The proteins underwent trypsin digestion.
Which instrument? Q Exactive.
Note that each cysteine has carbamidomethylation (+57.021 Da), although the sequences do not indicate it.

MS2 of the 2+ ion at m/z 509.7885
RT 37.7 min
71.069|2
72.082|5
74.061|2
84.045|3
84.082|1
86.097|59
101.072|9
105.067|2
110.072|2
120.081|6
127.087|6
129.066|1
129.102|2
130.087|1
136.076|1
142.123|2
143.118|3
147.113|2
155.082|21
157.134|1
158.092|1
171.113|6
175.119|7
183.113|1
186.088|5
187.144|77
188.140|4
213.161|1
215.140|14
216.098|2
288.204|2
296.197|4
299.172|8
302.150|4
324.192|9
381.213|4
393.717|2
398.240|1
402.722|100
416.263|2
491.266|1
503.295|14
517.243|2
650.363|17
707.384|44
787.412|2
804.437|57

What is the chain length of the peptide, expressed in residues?
Peptide length = 9 residues.

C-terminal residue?
Arginine, i.e. R.

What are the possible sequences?
1. TIPGFSQIR - 99%

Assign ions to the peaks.
402.722 (y7(2+)); 187.144 (a2); 86.097 (immonium L/I); 804.437 (y7); 707.384 (y6); 155.082 (internal PG); 650.363 (y5); 503.295 (y4); 215.140 (b2); 101.072 (immonium Q); 175.119 (y1); 120.081 (immonium F); 127.087 (internal PG-28); 302.150 (internal PGF); 84.045 (immonium Q-17); 288.204 (y2); 787.412 (y7-17); 74.061 (a1); 416.263 (y3); 517.243 (internal PGFSQ); 216.098 (internal SQ); 393.717 (y7-18(2+)); 158.092 (y1-17)

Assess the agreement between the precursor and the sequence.
Calculated m/z 509.7876 implies an error of +1.7 ppm.

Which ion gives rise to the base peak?
m/z: 402.722 | Ion: y7(2+) | Description: the last 7 residues (PGFSQIR), charge 2+

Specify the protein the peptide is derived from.
TonB-dependent copper receptor (GPY51_04835, A0A6L9JHA7), residues 89 to 97.

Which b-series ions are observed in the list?
b2.